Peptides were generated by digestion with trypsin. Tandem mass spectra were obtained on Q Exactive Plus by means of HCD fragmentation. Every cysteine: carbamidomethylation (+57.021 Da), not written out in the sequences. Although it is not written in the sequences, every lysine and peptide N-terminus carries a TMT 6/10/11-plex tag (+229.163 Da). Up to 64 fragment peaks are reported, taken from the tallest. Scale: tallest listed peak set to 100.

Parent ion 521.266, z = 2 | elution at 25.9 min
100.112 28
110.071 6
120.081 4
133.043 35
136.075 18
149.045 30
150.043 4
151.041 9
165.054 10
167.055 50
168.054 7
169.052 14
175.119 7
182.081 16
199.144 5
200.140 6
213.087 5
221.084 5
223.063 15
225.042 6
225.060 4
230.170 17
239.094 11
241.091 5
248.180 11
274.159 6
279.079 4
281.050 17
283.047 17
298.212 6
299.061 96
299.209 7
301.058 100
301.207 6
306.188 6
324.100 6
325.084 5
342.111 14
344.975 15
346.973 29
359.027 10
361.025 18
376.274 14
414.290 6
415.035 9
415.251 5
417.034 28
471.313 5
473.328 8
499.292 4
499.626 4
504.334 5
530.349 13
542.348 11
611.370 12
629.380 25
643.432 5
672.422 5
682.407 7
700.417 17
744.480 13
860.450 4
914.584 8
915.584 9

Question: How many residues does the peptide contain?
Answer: It contains 8 residues.

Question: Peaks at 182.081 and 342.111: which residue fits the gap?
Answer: The peaks are 160.030 apart, matching cysteine (C) with carbamidomethylation with residue mass 160.031.

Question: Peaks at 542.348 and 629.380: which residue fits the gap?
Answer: A difference of 87.032 is observed; it matches serine (S), residue mass 87.032.

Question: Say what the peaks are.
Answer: 182.081 is y1+ +Y | 342.111 is y2+ +C | 301.207 is b1+ +A | 414.290 is b2+ +I | 471.313 is b3+ +G | 542.348 is b4+ +A | 629.380 is b5+ +S | 700.417 is b6+ +A | 860.450 is b7+ +C | 324.100 is y2-H2O+ | 611.370 is b5-H2O+ | 682.407 is b6-H2O+ | 672.422 is a6+ | 133.043 is imm. C(cam) | 136.075 is imm. Y | 230.170 is intact tag

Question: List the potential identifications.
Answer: AIGASACY (secure)

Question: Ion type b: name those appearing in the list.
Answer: b1, b2, b3, b4, b5, b6 and b7.

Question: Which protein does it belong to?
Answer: phosphoglycolate phosphatase (E8L03_13645, A0ABX6NGZ7), residues 180 to 187 (shared; other genes: 1).

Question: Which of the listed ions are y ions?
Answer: y1 and y2.

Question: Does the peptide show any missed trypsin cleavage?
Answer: Count: 0.